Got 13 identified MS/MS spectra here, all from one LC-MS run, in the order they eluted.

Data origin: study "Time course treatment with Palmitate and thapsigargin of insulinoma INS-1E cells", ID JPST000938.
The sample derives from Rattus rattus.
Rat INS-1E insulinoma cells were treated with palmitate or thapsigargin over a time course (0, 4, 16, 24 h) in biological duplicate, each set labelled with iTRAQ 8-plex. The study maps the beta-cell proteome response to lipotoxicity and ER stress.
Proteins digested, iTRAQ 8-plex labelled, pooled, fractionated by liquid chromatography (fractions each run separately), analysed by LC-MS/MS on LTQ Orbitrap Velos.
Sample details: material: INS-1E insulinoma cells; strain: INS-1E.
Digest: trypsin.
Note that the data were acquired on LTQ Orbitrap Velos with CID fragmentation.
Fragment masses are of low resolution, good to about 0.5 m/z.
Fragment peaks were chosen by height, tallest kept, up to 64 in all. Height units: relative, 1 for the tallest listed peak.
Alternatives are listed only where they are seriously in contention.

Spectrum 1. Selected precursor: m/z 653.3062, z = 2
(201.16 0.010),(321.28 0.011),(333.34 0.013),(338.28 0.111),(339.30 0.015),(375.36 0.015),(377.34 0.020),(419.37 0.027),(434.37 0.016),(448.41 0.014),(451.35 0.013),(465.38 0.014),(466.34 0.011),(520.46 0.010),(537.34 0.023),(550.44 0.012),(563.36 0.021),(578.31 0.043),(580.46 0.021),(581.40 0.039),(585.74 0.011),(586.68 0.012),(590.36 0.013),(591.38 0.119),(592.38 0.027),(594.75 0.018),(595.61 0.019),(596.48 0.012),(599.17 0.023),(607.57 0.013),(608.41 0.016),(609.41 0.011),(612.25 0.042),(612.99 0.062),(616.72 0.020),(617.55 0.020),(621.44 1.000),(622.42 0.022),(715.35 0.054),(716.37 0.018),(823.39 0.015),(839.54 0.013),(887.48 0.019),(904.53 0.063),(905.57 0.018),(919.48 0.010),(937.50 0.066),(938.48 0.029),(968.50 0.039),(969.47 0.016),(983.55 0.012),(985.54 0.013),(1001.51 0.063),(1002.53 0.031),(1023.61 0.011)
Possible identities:
  (itraq8)-NGDTM(ox)EYR (0.90)
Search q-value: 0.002
Matched peaks:
338.28 → y2+
419.37 → b1+
563.36 → a3+
591.38 → b3+
592.38 → b3+ 13C
715.35 → y5+
716.37 → y5+ 13C
968.50 → b6+
969.47 → b6+ 13C

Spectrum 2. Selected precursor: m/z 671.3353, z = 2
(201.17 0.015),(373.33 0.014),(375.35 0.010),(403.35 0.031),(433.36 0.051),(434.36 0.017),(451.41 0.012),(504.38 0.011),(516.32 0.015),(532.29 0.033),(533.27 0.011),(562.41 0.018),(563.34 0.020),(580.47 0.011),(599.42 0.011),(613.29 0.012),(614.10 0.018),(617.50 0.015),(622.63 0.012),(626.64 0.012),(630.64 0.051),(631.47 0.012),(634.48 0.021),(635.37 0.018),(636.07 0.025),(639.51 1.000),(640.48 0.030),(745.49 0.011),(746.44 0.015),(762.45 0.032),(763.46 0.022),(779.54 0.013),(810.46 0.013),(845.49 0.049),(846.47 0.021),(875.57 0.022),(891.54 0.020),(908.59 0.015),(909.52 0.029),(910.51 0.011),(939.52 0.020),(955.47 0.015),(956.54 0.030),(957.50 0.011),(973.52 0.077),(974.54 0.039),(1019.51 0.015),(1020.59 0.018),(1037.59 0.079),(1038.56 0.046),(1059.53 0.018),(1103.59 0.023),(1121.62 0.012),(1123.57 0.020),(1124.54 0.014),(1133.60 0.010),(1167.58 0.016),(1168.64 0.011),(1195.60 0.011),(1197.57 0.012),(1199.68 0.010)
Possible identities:
  (itraq8)-QM(ox)TEEVER (0.90)
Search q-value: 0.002
Matched peaks:
403.35 → y3+
433.36 → b1+
434.36 → b1+ 13C
532.29 → y4+
533.27 → y4+ 13C
762.45 → y6+
891.54 → y7-H2O+
909.52 → y7+
910.51 → y7+ 13C
939.52 → b5+
1038.56 → b6+

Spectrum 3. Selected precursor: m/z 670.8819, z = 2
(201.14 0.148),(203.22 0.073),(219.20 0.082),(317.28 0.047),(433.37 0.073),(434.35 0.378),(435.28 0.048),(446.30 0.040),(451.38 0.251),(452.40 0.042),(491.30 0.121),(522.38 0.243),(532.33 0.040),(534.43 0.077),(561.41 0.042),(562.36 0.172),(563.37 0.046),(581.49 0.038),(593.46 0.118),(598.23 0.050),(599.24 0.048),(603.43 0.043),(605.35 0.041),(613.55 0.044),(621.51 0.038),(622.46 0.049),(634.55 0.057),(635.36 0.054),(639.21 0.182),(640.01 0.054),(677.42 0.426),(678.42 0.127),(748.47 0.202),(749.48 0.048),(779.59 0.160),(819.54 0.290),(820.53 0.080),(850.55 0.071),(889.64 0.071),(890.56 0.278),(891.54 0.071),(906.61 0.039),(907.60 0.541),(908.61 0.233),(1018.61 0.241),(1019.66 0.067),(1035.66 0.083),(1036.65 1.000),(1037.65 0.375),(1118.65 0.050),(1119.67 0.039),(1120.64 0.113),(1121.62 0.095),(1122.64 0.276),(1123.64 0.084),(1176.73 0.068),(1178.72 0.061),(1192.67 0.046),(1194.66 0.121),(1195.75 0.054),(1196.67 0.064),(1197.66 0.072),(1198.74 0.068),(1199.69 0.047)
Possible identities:
  (itraq8)-EGADAAAK(itraq8) (0.99)
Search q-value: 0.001
Matched peaks:
433.37 → y1-H2O+
434.35 → b1+
435.28 → b1+ 13C
451.38 → y1+
452.40 → y1+ 13C
491.30 → b2+
522.38 → y2+
534.43 → a3+
562.36 → b3+
563.37 → b3+ 13C
593.46 → y3+
677.42 → b4+
678.42 → b4+ 13C
748.47 → b5+
749.48 → b5+ 13C
779.59 → y5+
819.54 → b6+
820.53 → b6+ 13C
850.55 → y6+
889.64 → y7-H2O+
890.56 → b7+
891.54 → b7+ 13C
907.60 → y7+
908.61 → y7+ 13C

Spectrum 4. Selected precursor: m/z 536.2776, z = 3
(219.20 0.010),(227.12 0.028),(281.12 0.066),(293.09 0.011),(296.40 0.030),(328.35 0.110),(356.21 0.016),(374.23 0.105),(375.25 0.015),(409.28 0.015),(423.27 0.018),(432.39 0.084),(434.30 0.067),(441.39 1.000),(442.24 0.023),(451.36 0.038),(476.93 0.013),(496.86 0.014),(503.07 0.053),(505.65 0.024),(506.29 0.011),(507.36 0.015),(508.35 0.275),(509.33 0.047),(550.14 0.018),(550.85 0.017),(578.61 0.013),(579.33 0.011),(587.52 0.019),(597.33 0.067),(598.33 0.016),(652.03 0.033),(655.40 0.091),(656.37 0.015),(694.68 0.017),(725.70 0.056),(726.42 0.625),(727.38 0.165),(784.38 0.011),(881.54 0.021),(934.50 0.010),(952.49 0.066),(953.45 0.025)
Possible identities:
  (itraq8)-EYEPEM(ox)GK(itraq8) (0.99)
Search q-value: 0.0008
Matched peaks:
328.35 → y3++
432.39 → y5-H2O++
434.30 → b1+
441.39 → y5++
451.36 → y1+
505.65 → y6++
508.35 → y2+
509.33 → y2+ 13C
597.33 → b2+
598.33 → b2+ 13C
655.40 → y3+
656.37 → y3+ 13C
726.42 → b3+
727.38 → b3+ 13C
881.54 → y5+
952.49 → b5+
953.45 → b5+ 13C

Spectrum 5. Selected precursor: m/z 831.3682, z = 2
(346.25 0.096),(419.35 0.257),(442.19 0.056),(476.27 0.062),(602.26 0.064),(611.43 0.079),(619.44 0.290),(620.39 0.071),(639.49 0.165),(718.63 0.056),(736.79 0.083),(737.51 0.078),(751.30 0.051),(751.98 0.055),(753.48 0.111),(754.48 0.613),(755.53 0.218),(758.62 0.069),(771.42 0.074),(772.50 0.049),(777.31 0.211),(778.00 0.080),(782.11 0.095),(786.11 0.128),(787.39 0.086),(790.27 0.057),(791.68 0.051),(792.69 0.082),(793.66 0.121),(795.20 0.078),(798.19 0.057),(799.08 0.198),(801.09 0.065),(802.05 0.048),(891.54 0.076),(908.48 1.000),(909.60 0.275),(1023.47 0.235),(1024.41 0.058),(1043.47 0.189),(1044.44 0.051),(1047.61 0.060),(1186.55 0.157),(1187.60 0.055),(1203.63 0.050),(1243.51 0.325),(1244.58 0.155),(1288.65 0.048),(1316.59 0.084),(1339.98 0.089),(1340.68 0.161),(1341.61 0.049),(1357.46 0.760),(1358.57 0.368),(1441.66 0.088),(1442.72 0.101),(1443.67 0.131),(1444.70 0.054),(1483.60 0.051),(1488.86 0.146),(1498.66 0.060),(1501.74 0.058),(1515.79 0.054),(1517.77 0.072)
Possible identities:
  (itraq8)-NGYDC(cam)EC(cam)LGGGR (0.99)
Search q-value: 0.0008
Matched peaks:
346.25 → y4+
419.35 → b1+
476.27 → b2+
602.26 → y6-NH3+
611.43 → a3+
619.44 → y6+
620.39 → y6+ 13C
639.49 → b3+
737.51 → b4-NH3+
754.48 → b4+
755.53 → b4+ 13C
891.54 → y8-NH3+
908.48 → y8+
909.60 → y8+ 13C
1023.47 → y9+
1024.41 → y9+ 13C
1043.47 → b6+
1044.44 → b6+ 13C
1186.55 → y10+
1187.60 → y10+ 13C
1203.63 → b7+
1243.51 → y11+
1244.58 → y11+ 13C
1288.65 → a8+
1316.59 → b8+

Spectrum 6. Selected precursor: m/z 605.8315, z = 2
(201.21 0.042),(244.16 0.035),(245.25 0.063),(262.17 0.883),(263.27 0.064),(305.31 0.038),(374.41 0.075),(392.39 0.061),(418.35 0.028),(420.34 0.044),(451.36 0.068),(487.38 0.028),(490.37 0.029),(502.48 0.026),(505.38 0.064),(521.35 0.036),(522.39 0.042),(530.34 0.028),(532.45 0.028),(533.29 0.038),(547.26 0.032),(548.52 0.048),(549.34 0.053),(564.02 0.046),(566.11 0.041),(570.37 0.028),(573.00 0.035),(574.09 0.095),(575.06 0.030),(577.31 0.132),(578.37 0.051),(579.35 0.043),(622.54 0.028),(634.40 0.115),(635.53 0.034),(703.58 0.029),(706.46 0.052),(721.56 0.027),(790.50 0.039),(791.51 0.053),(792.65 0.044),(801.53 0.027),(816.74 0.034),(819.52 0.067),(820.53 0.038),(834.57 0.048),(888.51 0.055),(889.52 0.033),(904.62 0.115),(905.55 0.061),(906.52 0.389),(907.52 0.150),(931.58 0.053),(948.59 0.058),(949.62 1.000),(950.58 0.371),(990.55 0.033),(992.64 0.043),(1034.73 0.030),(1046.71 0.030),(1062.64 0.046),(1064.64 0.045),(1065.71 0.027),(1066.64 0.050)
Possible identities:
  (itraq8)-SLESIDSR (0.99)
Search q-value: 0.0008
Matched peaks:
262.17 → y2+
392.39 → b1+
487.38 → b2-H2O+
490.37 → y4+
505.38 → b2+
577.31 → y5+
578.37 → y5+ 13C
634.40 → b3+
635.53 → b3+ 13C
706.46 → y6+
721.56 → b4+
801.53 → y7-H2O+
819.52 → y7+
820.53 → y7+ 13C
834.57 → b5+
931.58 → b6-H2O+
949.62 → b6+
950.58 → b6+ 13C

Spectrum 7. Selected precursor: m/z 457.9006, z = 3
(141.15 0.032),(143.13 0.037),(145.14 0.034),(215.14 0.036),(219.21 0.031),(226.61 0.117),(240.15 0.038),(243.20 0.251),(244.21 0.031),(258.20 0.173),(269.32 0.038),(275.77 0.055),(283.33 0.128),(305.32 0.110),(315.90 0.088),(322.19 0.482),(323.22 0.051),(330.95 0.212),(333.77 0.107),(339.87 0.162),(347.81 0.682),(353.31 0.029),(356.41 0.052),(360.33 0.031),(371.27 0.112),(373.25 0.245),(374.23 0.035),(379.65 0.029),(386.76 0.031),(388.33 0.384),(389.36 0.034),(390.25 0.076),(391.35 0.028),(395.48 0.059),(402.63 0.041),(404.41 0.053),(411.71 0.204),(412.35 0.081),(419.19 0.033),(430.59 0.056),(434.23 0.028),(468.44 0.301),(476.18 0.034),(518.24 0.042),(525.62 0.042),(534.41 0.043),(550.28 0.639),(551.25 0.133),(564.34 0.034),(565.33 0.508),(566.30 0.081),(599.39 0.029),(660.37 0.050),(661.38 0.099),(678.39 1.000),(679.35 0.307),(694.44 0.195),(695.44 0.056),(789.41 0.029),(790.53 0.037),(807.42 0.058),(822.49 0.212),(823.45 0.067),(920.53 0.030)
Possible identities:
  (itraq8)-M(ox)LEQLDM(ox)R (0.99)
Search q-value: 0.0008
Matched peaks:
226.61 → b1++
275.77 → y4++
283.33 → b2++
322.19 → y2+
339.87 → y5++
347.81 → b3++
404.41 → y6++
411.71 → b4++
419.19 → y3-H2O+
468.44 → b5++
550.28 → y4+
551.25 → y4+ 13C
565.33 → b2+
566.30 → b2+ 13C
599.39 → b7++
660.37 → y5-H2O+
661.38 → y5-NH3+
678.39 → y5+
679.35 → y5+ 13C
694.44 → b3+
695.44 → b3+ 13C
789.41 → y6-H2O+
807.42 → y6+
822.49 → b4+
823.45 → b4+ 13C
920.53 → y7+

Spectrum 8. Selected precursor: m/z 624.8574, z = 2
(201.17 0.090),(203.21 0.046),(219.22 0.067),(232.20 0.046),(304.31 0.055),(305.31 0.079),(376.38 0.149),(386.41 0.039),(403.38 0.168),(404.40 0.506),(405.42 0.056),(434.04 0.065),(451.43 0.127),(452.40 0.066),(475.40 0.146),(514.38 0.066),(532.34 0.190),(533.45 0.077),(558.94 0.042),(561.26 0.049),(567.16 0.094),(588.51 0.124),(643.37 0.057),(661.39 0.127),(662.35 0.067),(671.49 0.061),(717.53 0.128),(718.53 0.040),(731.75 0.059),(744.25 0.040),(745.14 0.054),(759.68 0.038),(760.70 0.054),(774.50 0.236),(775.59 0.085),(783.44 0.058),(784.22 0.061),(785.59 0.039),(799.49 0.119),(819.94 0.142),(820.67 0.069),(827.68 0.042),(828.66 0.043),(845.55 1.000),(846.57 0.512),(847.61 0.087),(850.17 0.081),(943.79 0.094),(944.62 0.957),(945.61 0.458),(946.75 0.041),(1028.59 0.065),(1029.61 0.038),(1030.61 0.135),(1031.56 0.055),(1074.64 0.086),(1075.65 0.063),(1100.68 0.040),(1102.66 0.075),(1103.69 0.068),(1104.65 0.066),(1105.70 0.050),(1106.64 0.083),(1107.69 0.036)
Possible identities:
  (itraq8)-VALEEVER (0.99)
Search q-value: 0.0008
Matched peaks:
304.31 → y2+
376.38 → a1+
403.38 → y3+
404.40 → b1+
405.42 → b1+ 13C
475.40 → b2+
514.38 → y4-H2O+
532.34 → y4+
533.45 → y4+ 13C
588.51 → b3+
643.37 → y5-H2O+
661.39 → y5+
662.35 → y5+ 13C
717.53 → b4+
718.53 → b4+ 13C
774.50 → y6+
775.59 → y6+ 13C
845.55 → y7+
1074.64 → b7+
1075.65 → b7+ 13C

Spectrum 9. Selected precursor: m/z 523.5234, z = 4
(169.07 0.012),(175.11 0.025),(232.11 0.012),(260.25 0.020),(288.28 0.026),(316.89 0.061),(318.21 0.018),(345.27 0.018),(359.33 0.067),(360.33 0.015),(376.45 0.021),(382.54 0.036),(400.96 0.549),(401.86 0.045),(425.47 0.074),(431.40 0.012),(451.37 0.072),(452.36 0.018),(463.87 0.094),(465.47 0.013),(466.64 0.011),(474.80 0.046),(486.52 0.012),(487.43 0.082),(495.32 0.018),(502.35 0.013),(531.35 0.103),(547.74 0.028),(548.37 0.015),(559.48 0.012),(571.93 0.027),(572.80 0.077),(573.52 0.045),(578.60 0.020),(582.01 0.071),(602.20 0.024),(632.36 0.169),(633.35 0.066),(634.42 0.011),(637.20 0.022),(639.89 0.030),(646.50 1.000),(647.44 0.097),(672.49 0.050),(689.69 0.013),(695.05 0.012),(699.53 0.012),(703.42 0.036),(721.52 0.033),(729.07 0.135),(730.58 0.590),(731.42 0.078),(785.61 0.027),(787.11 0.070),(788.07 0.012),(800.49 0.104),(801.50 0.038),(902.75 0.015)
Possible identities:
  (itraq8)-AGDREDITEPAIC(cam)ALR (0.99)
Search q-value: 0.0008
Matched peaks:
175.11 → y1+
288.28 → y2+
316.89 → y5++
359.33 → y3+
360.33 → y3+ 13C
376.45 → b1+
400.96 → y7++
474.80 → b6++
531.35 → b7++
582.01 → b8++
632.36 → y5+
633.35 → y5+ 13C
646.50 → b9++
703.42 → y6+
730.58 → b11++
787.11 → b12++
800.49 → y7+
801.50 → y7+ 13C

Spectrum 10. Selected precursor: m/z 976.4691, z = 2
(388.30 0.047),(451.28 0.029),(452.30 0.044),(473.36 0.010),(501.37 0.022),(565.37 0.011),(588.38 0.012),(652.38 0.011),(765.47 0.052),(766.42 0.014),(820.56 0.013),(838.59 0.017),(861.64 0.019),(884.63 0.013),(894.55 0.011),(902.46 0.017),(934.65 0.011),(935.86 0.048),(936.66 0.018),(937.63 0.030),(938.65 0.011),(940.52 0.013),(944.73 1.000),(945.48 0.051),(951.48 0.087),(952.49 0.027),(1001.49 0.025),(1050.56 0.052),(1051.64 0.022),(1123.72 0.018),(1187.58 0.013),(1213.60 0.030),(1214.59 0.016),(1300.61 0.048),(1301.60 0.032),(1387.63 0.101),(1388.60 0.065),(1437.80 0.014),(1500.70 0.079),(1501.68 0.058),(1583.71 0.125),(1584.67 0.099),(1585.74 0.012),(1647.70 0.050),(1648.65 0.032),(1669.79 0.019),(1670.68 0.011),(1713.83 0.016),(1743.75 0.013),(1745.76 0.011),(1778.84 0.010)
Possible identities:
  (itraq8)-M(ox)ISSYVGENAEFER (0.99)
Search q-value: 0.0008
Matched peaks:
451.28 → y3+
452.30 → b1+
565.37 → b2+
652.38 → b3+
765.47 → y6+
766.42 → y6+ 13C
902.46 → b5+
951.48 → y8+
952.49 → y8+ 13C
1001.49 → b6+
1050.56 → y9+
1051.64 → y9+ 13C
1187.58 → b8+
1213.60 → y10+
1214.59 → y10+ 13C
1300.61 → y11+
1387.63 → y12+
1388.60 → y12+ 13C
1500.70 → y13+

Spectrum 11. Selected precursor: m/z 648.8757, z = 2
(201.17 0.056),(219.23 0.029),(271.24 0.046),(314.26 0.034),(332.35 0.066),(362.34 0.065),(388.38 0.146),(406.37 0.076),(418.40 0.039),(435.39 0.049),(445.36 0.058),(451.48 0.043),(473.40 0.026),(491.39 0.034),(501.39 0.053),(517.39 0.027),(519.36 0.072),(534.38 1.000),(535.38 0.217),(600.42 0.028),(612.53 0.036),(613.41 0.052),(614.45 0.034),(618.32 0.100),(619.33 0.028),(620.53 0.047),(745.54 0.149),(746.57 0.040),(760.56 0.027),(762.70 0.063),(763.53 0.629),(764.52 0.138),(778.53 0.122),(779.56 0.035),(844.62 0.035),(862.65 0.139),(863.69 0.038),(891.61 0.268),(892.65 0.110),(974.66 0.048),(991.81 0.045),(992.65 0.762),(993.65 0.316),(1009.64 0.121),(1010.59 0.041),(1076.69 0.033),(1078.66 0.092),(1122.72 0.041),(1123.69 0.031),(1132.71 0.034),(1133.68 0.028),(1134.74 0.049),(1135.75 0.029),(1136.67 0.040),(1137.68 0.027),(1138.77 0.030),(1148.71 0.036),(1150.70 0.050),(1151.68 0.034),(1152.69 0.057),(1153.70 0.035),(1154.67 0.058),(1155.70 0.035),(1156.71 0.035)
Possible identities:
  (itraq8)-TLEDVFLR (0.99)
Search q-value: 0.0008
Matched peaks:
271.24 → y2-NH3+
406.37 → b1+
418.40 → y3-NH3+
435.39 → y3+
491.39 → a2+
501.39 → b2-H2O+
517.39 → y4-NH3+
519.36 → b2+
534.38 → y4+
535.38 → y4+ 13C
620.53 → a3+
745.54 → b4-H2O+
746.57 → b4-H2O+ 13C
760.56 → y6-H2O+
763.53 → b4+
764.52 → b4+ 13C
778.53 → y6+
779.56 → y6+ 13C
844.62 → b5-H2O+
862.65 → b5+
863.69 → b5+ 13C
891.61 → y7+
892.65 → y7+ 13C
1009.64 → b6+
1010.59 → b6+ 13C
1122.72 → b7+
1123.69 → b7+ 13C

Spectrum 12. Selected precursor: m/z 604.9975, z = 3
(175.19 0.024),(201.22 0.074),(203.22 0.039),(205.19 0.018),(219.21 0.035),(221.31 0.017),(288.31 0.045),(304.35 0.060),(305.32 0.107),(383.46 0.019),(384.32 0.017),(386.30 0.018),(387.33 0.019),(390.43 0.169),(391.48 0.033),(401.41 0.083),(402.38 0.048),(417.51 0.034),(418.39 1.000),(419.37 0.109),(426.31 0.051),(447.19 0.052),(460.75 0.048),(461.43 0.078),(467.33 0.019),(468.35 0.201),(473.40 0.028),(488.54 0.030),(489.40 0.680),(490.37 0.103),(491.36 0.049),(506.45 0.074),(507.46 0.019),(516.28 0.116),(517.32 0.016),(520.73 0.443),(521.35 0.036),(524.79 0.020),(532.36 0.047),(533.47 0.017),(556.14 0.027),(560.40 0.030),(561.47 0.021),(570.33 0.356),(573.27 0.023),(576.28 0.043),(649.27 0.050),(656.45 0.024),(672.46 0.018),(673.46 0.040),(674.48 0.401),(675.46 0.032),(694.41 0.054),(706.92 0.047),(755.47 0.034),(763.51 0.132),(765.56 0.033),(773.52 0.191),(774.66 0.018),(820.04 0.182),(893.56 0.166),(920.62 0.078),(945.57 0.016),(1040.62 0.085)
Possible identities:
  (itraq8)-YPEAQFVASDILR (0.99)
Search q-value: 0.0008
Matched peaks:
175.19 → y1+
201.22 → y3++
288.31 → y2+
401.41 → y3+
460.75 → y8++
468.35 → b1+
520.73 → b6++
560.40 → y10++
570.33 → b7++
656.45 → y6-H2O+
673.46 → y12++
674.48 → y6+
675.46 → y6+ 13C
694.41 → b3+
706.92 → b10++
763.51 → b11++
765.56 → b4+
773.52 → y7+
774.66 → y7+ 13C
820.04 → b12++
893.56 → b5+
920.62 → y8+
1040.62 → b6+

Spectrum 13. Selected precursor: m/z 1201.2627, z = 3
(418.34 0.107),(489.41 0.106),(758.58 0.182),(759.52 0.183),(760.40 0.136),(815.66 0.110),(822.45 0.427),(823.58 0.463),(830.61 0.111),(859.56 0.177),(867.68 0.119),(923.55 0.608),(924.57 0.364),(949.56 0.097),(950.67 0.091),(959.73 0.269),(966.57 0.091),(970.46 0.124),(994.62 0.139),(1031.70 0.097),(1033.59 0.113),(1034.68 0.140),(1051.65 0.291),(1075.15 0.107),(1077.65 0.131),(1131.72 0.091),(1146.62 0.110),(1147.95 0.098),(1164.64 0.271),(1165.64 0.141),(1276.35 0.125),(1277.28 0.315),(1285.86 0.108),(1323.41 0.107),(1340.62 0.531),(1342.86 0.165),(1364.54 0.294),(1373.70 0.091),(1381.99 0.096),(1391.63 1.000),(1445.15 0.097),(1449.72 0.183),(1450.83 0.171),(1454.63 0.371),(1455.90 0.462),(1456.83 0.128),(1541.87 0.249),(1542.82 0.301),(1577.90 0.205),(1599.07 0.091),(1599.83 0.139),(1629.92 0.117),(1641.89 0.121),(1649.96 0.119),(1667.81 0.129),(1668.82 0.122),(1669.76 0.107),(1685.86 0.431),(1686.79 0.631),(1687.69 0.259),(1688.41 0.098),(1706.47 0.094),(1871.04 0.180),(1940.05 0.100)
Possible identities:
  (itraq8)-IASSSSENNFLSGSPSSPVGDILQTPQFQM(ox)R (0.90)
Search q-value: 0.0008
Matched peaks:
418.34 → b1+
489.41 → b2+
822.45 → y6+
823.58 → y14++
923.55 → y7+
924.57 → y7+ 13C
966.57 → b7+
1033.59 → y8-H2O+
1051.65 → y8+
1146.62 → y9-H2O+
1164.64 → y9+
1165.64 → y9+ 13C
1276.35 → b23++
1340.62 → b24++
1381.99 → b25-H2O++
1449.72 → y12+
1450.83 → y12+ 13C
1454.63 → b11+
1541.87 → b12+
1667.81 → b14-H2O+
1685.86 → b14+